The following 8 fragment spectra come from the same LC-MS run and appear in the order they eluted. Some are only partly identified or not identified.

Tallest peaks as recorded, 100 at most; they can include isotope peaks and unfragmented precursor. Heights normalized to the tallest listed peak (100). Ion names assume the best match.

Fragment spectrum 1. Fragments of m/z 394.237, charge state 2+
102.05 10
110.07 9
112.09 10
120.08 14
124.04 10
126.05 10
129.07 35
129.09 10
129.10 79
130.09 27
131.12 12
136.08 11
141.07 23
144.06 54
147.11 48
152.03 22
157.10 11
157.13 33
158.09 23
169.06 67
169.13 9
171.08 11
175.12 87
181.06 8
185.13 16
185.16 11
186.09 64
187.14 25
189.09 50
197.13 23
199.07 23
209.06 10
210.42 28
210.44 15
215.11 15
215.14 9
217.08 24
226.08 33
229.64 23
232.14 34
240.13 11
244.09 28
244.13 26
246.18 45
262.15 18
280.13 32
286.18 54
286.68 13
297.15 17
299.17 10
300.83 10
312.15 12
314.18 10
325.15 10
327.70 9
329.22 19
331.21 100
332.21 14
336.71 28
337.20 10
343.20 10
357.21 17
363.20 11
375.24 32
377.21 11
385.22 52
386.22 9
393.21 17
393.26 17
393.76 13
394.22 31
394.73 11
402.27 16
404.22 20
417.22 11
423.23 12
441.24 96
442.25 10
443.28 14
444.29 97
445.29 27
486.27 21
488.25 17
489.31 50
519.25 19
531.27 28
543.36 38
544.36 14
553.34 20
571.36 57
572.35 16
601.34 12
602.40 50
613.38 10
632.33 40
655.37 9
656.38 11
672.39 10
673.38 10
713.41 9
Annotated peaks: y1 = 147.11, y2 = 246.18, y4 = 402.27, y5 = 489.31, b2 = 186.09, b3 = 299.17, y1-H2O = 129.10, y1-NH3 = 130.09, y7-NH3 = 713.41, y7-NH3++ = 357.21, b2-NH3 = 169.06, a2 = 158.09
Plausible peptides:
1. GQLSGVVK (moderate)

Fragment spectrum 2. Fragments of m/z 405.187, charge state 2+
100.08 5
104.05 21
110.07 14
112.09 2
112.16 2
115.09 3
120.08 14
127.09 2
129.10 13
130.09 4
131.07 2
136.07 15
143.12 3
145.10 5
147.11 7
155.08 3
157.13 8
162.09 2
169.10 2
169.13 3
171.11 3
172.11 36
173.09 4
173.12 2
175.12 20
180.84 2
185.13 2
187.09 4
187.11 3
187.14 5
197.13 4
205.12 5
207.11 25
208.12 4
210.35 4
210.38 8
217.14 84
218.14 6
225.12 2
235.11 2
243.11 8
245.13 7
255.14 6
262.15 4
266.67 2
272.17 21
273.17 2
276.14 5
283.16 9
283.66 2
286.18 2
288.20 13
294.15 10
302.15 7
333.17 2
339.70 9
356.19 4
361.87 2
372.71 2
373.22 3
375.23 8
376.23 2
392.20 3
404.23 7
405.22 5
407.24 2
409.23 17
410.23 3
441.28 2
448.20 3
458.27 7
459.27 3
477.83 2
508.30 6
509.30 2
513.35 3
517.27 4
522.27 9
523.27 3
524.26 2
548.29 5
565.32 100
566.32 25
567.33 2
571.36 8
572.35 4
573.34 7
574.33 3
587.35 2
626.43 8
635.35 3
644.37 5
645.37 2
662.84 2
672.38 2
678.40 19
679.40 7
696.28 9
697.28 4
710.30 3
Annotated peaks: y1 = 147.11, y3 = 333.17, y4 = 448.20, y6 = 710.30, y1-H2O = 129.10, y1-NH3 = 130.09, a2 = 187.11, immonium F = 120.08
Plausible peptides:
1. VDFDADK (weak)

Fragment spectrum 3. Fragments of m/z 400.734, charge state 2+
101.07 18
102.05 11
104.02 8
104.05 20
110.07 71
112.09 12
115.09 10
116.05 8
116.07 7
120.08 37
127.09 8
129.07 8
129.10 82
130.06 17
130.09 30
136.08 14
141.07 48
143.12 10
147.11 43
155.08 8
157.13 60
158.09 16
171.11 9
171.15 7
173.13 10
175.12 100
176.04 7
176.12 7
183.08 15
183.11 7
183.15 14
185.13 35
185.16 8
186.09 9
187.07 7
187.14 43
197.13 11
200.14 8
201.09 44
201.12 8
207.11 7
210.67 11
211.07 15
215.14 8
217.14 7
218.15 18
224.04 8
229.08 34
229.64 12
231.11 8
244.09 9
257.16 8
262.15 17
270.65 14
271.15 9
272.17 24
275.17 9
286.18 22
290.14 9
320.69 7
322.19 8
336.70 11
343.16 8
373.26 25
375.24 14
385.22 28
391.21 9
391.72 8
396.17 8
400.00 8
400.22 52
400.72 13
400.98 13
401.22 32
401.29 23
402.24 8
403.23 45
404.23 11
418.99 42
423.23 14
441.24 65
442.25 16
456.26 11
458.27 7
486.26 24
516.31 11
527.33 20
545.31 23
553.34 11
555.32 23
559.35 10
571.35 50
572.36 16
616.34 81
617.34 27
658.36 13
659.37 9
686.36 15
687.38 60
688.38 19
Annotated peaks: y1 = 175.12, y3 = 373.26, y5 = 545.31, y6 = 616.34, y7 = 687.38, b2 = 185.13, y1-NH3 = 158.09, y2-NH3 = 257.16, a2 = 157.13, internal AGD = 244.09, internal AGDV = 343.16, immonium R-NH3 = 112.09, y1 iso1 = 176.12, y6 iso1 = 617.34, y7 iso1 = 688.38
Plausible peptides:
1. LAAGDVVR (very strong)

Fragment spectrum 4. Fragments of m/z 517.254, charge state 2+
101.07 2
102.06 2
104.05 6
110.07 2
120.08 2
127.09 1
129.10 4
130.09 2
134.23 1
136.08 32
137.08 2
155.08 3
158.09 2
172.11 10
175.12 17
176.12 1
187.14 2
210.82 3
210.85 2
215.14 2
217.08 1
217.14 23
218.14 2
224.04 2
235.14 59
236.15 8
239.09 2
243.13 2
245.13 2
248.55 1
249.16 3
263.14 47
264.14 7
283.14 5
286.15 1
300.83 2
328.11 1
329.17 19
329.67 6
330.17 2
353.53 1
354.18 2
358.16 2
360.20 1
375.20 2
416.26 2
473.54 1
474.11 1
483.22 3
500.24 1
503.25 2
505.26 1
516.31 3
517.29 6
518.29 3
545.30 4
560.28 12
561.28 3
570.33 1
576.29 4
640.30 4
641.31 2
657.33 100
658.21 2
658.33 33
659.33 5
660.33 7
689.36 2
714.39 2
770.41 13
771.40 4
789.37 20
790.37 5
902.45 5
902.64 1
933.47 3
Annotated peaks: y1 = 175.12, y3 = 416.26, y4 = 545.30, y5 = 660.33, y6 = 789.37, y7 = 902.45, b2 = 245.13, y1-NH3 = 158.09, y2-NH3 = 286.15, a2 = 217.14, immonium Q = 101.07, immonium E = 102.06, immonium M = 104.05, y1 iso1 = 176.12, a2 iso1 = 218.14, y6 iso1 = 790.37
Plausible peptides:
1. MIEDEIQR (strong)
Another precursor seems to contribute: VYIPGQAER, 2+, precursor 516.78. Ions: b2 = 263.14, y3 = 375.20, y4 = 503.25, y5 = 560.28, y6 = 657.33, y7 = 770.41

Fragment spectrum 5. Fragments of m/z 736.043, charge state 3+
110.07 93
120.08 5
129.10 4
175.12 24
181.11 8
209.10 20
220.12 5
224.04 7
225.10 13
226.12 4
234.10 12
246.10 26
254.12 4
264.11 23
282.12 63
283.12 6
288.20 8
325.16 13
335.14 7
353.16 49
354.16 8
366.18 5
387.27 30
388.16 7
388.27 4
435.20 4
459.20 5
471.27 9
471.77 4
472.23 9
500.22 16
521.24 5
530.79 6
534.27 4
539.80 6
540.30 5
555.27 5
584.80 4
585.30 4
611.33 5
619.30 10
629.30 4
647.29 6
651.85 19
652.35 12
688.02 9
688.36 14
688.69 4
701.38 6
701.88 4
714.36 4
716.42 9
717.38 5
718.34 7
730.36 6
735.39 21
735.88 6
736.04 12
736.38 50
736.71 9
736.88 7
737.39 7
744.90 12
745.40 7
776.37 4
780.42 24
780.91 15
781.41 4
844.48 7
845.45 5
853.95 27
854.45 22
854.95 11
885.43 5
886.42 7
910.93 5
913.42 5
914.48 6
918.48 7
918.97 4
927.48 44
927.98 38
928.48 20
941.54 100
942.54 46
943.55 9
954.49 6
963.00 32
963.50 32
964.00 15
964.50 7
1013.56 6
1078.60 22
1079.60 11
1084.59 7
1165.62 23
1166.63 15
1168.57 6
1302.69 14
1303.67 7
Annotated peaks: none made
Plausible peptides: unidentified

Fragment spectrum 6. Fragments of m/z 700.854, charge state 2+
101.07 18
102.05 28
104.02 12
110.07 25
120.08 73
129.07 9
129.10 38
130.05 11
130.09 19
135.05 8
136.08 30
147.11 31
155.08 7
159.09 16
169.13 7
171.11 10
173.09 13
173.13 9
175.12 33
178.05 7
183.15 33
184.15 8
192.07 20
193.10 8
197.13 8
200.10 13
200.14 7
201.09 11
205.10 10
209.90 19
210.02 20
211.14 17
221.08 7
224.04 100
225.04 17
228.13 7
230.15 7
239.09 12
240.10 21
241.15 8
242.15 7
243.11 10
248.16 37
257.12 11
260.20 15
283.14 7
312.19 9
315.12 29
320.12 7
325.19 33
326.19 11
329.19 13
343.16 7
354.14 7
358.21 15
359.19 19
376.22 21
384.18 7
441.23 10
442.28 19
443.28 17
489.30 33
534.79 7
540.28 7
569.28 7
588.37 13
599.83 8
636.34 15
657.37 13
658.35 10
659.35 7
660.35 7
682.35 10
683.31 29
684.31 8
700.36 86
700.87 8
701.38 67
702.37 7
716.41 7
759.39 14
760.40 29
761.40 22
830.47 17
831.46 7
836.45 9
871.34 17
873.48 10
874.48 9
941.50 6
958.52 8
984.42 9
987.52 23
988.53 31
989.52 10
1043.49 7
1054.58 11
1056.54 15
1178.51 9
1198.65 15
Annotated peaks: none made
Plausible peptides: no confident match

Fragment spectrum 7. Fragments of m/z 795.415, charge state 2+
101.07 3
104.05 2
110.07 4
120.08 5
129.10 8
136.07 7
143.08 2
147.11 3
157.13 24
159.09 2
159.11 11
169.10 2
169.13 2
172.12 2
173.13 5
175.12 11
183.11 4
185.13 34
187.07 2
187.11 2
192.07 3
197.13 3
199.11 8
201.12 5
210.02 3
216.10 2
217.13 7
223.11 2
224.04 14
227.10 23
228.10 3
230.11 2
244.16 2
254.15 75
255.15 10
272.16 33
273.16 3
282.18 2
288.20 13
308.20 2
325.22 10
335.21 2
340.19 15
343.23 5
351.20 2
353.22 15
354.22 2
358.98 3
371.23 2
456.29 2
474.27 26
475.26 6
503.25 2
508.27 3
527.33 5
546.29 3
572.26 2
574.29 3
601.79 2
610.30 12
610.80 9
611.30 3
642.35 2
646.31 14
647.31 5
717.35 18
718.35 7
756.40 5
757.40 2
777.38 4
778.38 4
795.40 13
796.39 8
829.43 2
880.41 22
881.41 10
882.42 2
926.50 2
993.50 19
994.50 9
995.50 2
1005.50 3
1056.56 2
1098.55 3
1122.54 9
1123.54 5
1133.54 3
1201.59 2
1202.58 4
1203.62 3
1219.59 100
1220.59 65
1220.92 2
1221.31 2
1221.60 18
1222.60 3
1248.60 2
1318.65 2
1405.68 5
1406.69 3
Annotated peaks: none made
Plausible peptides: not identified

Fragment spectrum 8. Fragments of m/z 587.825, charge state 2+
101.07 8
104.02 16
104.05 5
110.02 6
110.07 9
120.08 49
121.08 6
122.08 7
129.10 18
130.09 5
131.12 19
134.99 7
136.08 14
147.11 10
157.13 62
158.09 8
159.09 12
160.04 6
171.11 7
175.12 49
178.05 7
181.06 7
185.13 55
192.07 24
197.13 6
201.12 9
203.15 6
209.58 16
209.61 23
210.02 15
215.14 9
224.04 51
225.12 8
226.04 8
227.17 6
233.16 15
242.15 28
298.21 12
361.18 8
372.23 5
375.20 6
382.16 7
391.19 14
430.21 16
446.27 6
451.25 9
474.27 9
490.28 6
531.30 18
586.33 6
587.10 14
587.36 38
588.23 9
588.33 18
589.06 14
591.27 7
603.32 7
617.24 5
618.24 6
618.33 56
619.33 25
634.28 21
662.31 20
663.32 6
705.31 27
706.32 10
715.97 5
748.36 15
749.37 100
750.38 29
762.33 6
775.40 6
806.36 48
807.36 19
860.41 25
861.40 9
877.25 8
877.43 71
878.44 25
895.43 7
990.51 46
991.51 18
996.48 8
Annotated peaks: y1 = 175.12, y4 = 531.30, y5 = 618.33, y6 = 749.37, y7 = 877.43, y8 = 990.51, b2 = 185.13, b3 = 298.21, y1-NH3 = 158.09, y7-NH3 = 860.41, y7-H2O++ = 430.21, a2 = 157.13, internal LL = 227.17, internal LQ = 242.15, immonium Q = 101.07, immonium M = 104.05, immonium W = 159.09, y6 iso1 = 750.38, y7 iso1 = 878.44, y8 iso1 = 991.51
Plausible peptides:
1. ALLQMSGWLR (very strong)

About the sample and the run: Proteins were subjected to digestion with trypsin. Spectrometer: Q Exactive HF.